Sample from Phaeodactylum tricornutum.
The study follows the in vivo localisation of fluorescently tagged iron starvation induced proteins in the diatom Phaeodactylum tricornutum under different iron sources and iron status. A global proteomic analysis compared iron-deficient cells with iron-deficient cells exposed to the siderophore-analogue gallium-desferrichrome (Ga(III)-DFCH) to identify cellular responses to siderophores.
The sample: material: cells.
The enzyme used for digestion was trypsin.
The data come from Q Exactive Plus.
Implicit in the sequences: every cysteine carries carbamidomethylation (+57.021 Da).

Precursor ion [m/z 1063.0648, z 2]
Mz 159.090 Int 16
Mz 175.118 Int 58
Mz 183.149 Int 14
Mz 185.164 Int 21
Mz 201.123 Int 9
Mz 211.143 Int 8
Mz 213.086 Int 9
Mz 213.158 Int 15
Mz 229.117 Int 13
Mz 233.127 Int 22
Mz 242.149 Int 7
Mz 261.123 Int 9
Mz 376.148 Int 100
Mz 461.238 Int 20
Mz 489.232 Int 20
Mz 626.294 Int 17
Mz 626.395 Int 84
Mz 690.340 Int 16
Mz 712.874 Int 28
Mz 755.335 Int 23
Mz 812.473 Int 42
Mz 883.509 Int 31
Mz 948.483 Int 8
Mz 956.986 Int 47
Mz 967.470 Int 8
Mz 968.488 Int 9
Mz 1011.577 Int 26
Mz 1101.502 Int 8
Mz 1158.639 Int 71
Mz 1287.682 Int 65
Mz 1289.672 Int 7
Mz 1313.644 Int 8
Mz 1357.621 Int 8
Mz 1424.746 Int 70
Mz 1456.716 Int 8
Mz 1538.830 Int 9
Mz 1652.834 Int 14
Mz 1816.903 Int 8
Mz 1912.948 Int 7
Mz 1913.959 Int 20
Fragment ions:
159.090,imm(W)
175.118,y1
183.149,internal LP-CO
185.164,a2
201.123,internal DI-CO
211.143,internal LP
213.158,b2
229.117,internal DI
233.127,internal PY-CO
242.149,internal IQ
261.123,internal PY
376.148,internal PYD
489.232,internal LPYD
626.294,internal PYDIH
626.395,y5
712.874,y11 2+
755.335,internal PYDIHE
812.473,y6
883.509,y7
948.483,y15-NH3 2+
956.986,y15 2+
967.470,b8
1011.577,y8
1158.639,y9
1287.682,y10
1313.644,b11
1424.746,y11
1652.834,y13
1912.948,y15
Likeliest peptide: VLPYDIHEFQAWPIQLR [very high]
Calculated monoisotopic mass: 2124.1156 Da
Bond coverage: 10 of 16
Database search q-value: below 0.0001
Protein's organism: Phaeodactylum tricornutum
Order not fixed by the main ion series: V1-L2, P3-Y4, D5-I6, P13-L16